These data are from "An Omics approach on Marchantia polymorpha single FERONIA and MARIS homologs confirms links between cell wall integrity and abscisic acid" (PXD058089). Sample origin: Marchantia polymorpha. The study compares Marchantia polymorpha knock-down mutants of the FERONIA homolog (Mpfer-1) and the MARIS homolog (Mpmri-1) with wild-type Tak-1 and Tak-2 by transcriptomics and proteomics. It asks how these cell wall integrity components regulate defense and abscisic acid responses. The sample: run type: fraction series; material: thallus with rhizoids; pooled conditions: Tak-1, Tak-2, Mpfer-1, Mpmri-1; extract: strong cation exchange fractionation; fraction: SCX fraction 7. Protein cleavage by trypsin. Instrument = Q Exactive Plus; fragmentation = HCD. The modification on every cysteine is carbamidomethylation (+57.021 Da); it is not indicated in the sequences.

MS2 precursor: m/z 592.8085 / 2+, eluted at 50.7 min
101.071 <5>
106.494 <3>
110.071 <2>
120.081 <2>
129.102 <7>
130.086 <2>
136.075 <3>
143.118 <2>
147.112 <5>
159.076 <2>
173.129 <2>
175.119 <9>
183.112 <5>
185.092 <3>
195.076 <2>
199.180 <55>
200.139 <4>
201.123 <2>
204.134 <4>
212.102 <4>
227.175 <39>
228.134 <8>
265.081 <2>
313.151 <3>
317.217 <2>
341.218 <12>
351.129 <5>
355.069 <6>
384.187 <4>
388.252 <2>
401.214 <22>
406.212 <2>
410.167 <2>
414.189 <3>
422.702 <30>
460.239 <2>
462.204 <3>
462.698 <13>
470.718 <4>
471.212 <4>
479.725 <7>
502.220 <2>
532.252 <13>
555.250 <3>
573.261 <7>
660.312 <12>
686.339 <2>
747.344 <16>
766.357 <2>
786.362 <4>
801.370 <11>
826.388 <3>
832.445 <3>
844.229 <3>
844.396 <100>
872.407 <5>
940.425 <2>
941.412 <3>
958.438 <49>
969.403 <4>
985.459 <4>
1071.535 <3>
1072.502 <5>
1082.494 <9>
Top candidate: LLNPSQMPER
ID confidence: 99%
Mods: none; Elemental formula: C50H85N15O16S; Monoisotopic mass: 1183.6019 Da; Share of listed intensity explained: 73%; Protein match: prolycopene isomerase (Mp_5g24430, A0AAF6BLT6); Protein's organism: Marchantia polymorpha
Identified fragments: immonium Q (101.07) | y1 (175.12) | int(PS) (185.09) | a2 (199.18) | int(LN-CO) (200.14) | int(NP) (212.10) | b2 (227.18) | int(LN) (228.13) | int(PSQ) (313.15) | b3 (341.22) | y3-NH3 (384.19) | y3 (401.21) | y7-NH3++ (414.19) | y7++ (422.70) | y8-H2O++ (470.72) | y8-NH3++ (471.21) | y8++ (479.73) | y4 (532.25) | y5 (660.31) | y6 (747.34) | y7-H2O (826.39) | y7 (844.40) | y8-H2O (940.43) | y8-NH3 (941.41) | y8 (958.44)